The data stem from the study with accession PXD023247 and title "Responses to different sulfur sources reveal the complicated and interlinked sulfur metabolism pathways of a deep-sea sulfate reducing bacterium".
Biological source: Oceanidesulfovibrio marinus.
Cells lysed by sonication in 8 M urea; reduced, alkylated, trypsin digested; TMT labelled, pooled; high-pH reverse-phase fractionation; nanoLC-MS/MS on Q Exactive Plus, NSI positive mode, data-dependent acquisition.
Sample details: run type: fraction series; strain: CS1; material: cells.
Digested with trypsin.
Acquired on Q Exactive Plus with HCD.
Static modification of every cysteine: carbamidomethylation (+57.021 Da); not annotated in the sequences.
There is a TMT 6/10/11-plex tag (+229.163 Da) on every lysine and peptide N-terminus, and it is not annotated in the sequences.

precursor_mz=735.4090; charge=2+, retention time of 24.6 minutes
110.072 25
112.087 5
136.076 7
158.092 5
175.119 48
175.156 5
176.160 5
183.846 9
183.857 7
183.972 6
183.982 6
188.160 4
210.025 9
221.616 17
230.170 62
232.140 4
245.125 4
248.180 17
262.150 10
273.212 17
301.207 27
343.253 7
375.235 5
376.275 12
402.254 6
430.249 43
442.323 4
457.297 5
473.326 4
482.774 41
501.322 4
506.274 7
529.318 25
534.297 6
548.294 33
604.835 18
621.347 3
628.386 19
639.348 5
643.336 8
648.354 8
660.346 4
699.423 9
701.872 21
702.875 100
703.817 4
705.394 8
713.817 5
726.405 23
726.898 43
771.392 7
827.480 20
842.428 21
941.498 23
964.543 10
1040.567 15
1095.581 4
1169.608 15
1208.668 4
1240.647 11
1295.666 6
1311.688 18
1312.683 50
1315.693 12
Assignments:
y1 175.119
y2 262.150
y3 375.235
y4 506.274
y5 643.336
y6 771.392
y7 842.428
y8 941.498
y9 1040.567
y10 1169.608
b1 301.207
b2 430.249
b3 529.318
b4 628.386
b5 699.423
b6 827.480
b7 964.543
b7^2 482.774
b8 1095.581
b8^2 548.294
b9 1208.668
b9^2 604.835
b10^2 648.354
y1-17 158.092
y2-17 245.125
b10-18^2 639.348
a1 273.212
a2 402.254
a3 501.322
p-18^2 726.405
p-17^2 726.898
Imm-H 110.072
Imm-R-17 112.087
tag ion 230.170
Best candidate: AEVVAQHMISR
Match confidence: 99%
Close rivals: none
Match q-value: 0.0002
Source protein: Rhodanese-like domain-containing protein (DQK91_14105, A0A6P1ZFZ2)
Taxon: Oceanidesulfovibrio marinus
Neutral mass: 1468.803 Da
Stretches of unproven order: none